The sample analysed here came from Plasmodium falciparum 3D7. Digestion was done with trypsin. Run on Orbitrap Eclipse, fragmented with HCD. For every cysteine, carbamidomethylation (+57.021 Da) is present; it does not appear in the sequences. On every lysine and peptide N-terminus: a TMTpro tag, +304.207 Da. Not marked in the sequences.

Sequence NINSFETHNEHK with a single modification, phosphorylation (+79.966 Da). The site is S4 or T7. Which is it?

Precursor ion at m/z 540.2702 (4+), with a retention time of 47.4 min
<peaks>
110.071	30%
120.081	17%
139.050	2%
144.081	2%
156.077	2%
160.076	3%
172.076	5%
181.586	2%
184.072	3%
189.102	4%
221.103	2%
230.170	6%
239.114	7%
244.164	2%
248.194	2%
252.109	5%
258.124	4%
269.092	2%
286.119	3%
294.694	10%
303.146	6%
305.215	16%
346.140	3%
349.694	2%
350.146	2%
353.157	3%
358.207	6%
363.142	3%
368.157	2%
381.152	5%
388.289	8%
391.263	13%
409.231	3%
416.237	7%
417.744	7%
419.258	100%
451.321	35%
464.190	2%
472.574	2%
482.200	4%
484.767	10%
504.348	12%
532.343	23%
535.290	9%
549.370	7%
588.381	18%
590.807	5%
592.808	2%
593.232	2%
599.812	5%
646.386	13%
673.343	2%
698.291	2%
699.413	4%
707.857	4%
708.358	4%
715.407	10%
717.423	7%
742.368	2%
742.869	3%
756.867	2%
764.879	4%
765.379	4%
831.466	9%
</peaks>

Supporting ion data: y6^2 at 535.290, y7^2 at 599.812 and y8^2 at 673.343. Fit: S4, not T7. The site of modification is S4; the peptide is NINS(ph)FETHNEHK.

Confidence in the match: confident, 99%
Marked peaks: imm. H at 110.071, imm. F at 120.081, int(TH-H2O) at 221.103, int(TH) at 239.114, int(HN) at 252.109, y2^2 at 294.694, intact tag at 305.215, int(ETH-H2O) at 350.146, int(THN) at 353.157, int(HNE-H2O) at 363.142, int(ETH) at 368.157, int(HNE) at 381.152, a1 at 391.263, y4^2 at 416.237, b1 at 419.258, y1 at 451.321, int(ETHN) at 482.200, y5^2 at 484.767, a2 at 504.348, b2 at 532.343, y6^2 at 535.290, y2 at 588.381, y7-H2O^2 at 590.807, y7^2 at 599.812, b3 at 646.386, y8^2 at 673.343, y3-H2O at 699.413, y9-H3PO4^2 at 707.857, y9-H3PO4^2+i at 708.358, b4-H3PO4 at 715.407, y3 at 717.423, y10-H3PO4^2 at 764.879, y10-H3PO4^2+i at 765.379, y4 at 831.466